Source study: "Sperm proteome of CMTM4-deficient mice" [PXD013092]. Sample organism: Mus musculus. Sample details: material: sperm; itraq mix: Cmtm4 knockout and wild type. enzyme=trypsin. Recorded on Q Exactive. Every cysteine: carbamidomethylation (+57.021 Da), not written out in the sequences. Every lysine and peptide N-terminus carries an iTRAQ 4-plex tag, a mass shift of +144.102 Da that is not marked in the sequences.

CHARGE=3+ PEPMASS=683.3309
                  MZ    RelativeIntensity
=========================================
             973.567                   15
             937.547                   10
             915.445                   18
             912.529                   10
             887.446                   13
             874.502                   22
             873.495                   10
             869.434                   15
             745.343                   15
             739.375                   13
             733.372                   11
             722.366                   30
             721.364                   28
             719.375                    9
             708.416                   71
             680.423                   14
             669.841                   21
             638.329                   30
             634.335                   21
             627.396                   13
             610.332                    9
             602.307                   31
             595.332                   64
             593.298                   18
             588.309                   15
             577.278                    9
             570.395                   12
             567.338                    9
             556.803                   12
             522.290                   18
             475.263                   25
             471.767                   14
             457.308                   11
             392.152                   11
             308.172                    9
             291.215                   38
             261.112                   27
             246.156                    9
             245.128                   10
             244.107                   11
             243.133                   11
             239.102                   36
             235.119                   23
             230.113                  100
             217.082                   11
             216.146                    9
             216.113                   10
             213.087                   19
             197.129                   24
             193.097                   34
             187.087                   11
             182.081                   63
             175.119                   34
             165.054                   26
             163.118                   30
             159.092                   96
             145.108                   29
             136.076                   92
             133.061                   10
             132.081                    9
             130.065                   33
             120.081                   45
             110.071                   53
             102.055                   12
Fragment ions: 182.081 -> y1+ | 239.102 -> y2+ | 216.146 -> b1+ | 595.332 -> b5+ | 708.416 -> b6+ | 471.767 -> b8++ | 522.290 -> b9++ | 602.307 -> b10++ | 733.372 -> b12++ | 593.298 -> b10-H2O++ | 567.338 -> a5+ | 680.423 -> a6+ | 110.071 -> H immonium | 136.076 -> Y immonium | 159.092 -> W immonium | 145.108 -> whole tag
Rank 1: AGPPQIPHTCYVTGWGY
Posterior probability: 0.99
Monoisotopic mass: 2046.9744 Da
Intensity explained: 40%
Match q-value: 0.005
Taxon: Mus musculus
Measured neutral mass: 2046.971 Da